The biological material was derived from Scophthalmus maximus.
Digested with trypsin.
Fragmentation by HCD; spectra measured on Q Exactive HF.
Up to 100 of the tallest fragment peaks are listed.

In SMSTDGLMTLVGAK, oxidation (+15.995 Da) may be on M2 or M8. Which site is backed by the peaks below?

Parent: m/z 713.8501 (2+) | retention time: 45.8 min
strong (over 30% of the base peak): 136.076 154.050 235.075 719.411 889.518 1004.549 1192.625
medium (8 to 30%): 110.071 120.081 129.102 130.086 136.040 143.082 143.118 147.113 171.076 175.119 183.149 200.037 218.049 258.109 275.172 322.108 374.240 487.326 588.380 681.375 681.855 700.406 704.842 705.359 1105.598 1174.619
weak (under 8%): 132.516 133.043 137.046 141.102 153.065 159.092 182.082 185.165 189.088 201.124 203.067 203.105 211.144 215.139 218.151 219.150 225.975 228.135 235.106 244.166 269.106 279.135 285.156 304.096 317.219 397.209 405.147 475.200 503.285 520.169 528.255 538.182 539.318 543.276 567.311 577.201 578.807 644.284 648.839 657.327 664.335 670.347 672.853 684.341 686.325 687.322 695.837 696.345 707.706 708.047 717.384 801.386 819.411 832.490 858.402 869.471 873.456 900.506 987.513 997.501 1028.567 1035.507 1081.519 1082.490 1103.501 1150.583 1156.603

The modification must be on M2, not on M8, to fit b2 at 235.075, y9 at 889.518 and y12 at 1192.625. The modification is located at M2, i.e. SM[Oxidation]STDGLMTLVGAK.

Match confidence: 99%
Labelled peaks: 1192.63 (y12), 235.08 (b2), 889.52 (y9), 1004.55 (y10), 719.41 (y7), 1105.60 (y11), 275.17 (y3), 147.11 (y1), 129.10 (y1-H2O), 171.08 (b2-CH4SO), 588.38 (y6), 681.86 (parent-CH4SO++), 374.24 (y4), 704.84 (parent-H2O++), 322.11 (b3), 1174.62 (y12-H2O), 487.33 (y5), 130.09 (y1-NH3), 258.11 (b3-CH4SO), 832.49 (y8), 304.10 (b3-H2O), 405.15 (b4-H2O), 218.15 (y2), 201.12 (y2-NH3), 189.09 (int ST), 987.51 (y10-NH3), 577.20 (b6-H2O), 538.18 (b5), 215.14 (int TL), 228.14 (int VGA), 520.17 (b5-H2O)